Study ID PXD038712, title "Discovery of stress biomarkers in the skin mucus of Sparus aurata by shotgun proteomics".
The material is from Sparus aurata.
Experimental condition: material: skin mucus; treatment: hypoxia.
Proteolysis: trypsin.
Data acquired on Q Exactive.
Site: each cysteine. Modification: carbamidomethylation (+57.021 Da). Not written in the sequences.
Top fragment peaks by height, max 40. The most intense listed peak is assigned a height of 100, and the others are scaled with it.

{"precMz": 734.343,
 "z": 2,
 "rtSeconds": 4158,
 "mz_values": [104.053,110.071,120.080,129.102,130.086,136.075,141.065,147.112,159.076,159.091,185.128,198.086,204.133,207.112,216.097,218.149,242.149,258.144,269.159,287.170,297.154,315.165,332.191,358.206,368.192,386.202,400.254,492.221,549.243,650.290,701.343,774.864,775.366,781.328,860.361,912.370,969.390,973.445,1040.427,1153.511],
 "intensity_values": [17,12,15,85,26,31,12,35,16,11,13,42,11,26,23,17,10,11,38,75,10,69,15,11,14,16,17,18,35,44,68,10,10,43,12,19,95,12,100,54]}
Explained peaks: 104.053 -> imm(M) | 129.102 -> y(1)-H2O | 130.086 -> y(1)-NH3 | 141.065 -> b(2)-H2O | 147.112 -> y(1) | 159.076 -> b(2) | 185.128 -> IA internal | 198.086 -> b(3)-H2O | 204.133 -> y(2) | 216.097 -> b(3) | 242.149 -> IAG internal | 258.144 -> TGV internal | 287.170 -> a(4) | 297.154 -> b(4)-H2O | 315.165 -> b(4) | 332.191 -> y(3) | 492.221 -> y(4) | 549.243 -> y(5) | 650.290 -> y(6) | 781.328 -> y(7) | 912.370 -> y(8) | 969.390 -> y(9) | 1040.427 -> y(10) | 1153.511 -> y(11)
Candidates, best first:
1. GTGVIAGMMTGCQGK | 99%
Elemental formula: C58H102N18O20S3
Monoisotopic mass: 1466.6680 Da
Explained intensity: 73%
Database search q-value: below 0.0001
Organism: Sparus aurata
Precursor neutral mass: 1466.671 Da
Order not fixed by the main ion series: G1-T2